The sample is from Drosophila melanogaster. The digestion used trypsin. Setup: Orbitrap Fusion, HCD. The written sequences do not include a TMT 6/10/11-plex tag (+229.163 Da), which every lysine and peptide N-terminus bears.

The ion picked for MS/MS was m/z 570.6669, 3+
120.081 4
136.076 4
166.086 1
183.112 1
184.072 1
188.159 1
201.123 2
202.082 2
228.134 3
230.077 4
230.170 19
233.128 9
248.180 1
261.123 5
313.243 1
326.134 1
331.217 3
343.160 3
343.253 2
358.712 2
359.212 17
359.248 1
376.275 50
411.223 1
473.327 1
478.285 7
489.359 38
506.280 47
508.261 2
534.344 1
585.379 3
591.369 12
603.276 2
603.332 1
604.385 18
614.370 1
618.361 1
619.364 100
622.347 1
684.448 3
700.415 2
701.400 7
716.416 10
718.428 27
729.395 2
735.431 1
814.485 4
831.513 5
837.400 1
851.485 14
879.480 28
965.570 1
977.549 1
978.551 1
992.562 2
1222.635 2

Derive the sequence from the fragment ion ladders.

Since the precursor at m/z 570.6669 has charge 3+, its neutral mass is 1708.979 Da.

Starting from water plus a proton (19.018), the y series reads from the C-terminus:
y1 376.275: +357.257 = K(+229.16)
y2 489.359: +113.084 = L/I
y3 604.385: +115.026 = D
y4 718.428: +114.043 = N
y5 831.513: +113.085 = L/I
From the final y ion to the full peptide (MH+): 878.47 = a gap of unknown composition

b-ion ladder, read starting at the N-terminus, from a single proton (1.007):
b1 359.212: +358.205 = E with the terminal +229.16
b2 506.280: +147.068 = F
b3 619.364: +113.084 = L/I
b4 716.416: +97.052 = P
b5 879.480: +163.064 = Y
b6 992.562: +113.082 = L/I

So the match is EFLPYLNDLK, and its mass works out to 1708.981 Da. The masses do not tell L from I, so that choice is not read from the ladders.

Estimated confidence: almost certain
Ion assignments: 120.081 F immonium, 136.076 Y immonium, 202.082 int ND-CO, 228.134 int LN, 230.077 int ND, 230.170 cleaved tag, 233.128 int PY-CO, 261.123 int PY, 331.217 a1, 343.160 int LND, 359.212 b1, 359.248 y1-NH3, 376.275 y1, 478.285 a2, 489.359 y2, 506.280 b2, 591.369 a3, 603.276 int PYLND, 604.385 y3, 619.364 b3, 700.415 y4-H2O, 701.400 y4-NH3, 716.416 b4, 718.428 y4, 814.485 y5-NH3, 831.513 y5, 851.485 a5, 879.480 b5, 977.549 y6-NH3, 978.551 y6-NH3 iso1, 992.562 b6